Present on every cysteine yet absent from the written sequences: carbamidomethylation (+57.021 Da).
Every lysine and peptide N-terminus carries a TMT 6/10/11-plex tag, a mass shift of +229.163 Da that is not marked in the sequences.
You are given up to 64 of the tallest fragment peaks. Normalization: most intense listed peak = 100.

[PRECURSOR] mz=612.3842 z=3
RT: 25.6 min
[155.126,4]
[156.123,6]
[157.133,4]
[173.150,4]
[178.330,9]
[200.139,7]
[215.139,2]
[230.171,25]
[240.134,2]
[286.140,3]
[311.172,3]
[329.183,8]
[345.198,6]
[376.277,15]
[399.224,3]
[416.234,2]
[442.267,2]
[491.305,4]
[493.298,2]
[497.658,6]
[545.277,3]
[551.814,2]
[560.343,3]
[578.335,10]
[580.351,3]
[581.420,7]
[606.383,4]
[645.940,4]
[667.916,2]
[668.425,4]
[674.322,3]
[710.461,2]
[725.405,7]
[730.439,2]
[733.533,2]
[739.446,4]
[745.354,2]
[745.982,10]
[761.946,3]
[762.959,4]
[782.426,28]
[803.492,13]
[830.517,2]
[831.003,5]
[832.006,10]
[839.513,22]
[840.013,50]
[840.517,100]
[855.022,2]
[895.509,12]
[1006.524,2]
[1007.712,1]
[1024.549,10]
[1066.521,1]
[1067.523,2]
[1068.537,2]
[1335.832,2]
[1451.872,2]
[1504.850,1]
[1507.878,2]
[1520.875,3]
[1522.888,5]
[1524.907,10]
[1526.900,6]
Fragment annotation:
mz,ion
230.17,cleaved tag
345.20,b1
376.28,y1
416.23,b2
497.66,y7(3+)
545.28,b3
551.81,b6(2+)
581.42,y4(2+)
606.38,prec-H2O(3+)
645.94,y5(2+)
674.32,b4
710.46,y6(2+)
730.44,b7(2+)
733.53,y2
745.35,b5
745.98,y7(2+)
Leading candidate: DAEEAKKK
P(correct): 90%
Calculated mass: 1834.1335 Da
Error: -1.5 ppm
Intensity explained: 19%
Bond coverage: 7 of 7
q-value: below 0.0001
Source protein: Alpha-1-antiproteinase (SERPINA1, P34955)
Species: Bos taurus
Precursor neutral mass: 1834.131 Da
Order not shown by the fragments: none

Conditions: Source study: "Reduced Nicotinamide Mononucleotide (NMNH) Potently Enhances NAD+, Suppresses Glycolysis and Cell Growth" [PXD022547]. Organism: Homo sapiens. Proteins were proteolysed with trypsin. Instrument: Orbitrap Fusion Lumos; fragmentation: HCD.